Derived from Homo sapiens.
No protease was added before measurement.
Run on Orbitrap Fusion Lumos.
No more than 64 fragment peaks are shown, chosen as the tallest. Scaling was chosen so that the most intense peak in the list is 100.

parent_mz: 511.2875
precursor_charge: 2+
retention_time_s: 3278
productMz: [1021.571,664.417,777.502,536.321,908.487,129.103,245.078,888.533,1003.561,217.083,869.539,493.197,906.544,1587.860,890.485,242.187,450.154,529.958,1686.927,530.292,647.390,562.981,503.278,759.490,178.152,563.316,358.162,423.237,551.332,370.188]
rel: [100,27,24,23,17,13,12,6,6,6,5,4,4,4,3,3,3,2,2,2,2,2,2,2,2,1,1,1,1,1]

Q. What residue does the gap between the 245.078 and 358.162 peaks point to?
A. The interval measures 113.084 and matches leucine or isoleucine (L/I), residue mass 113.084.

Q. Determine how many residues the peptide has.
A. A total of 8 residues.

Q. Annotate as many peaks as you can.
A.
m/z 536.321: y4
m/z 664.417: y5 +K
m/z 777.502: y6 +L
m/z 906.544: y7 +E
m/z 245.078: b2 +DE
m/z 358.162: b3 +L
m/z 647.390: y5-NH3
m/z 759.490: y6-H2O
m/z 888.533: y7-H2O
m/z 217.083: a2
m/z 1021.571: precursor

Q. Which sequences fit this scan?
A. DELKTFRL
How sure: fairly high, 95%

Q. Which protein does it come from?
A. M-phase inducer phosphatase 2 (CDC25B, P30305), residues 552 to 559.

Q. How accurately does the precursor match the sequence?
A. Calculated m/z 511.2875 implies an error of +0.1 ppm.

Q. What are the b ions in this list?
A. b2 and b3.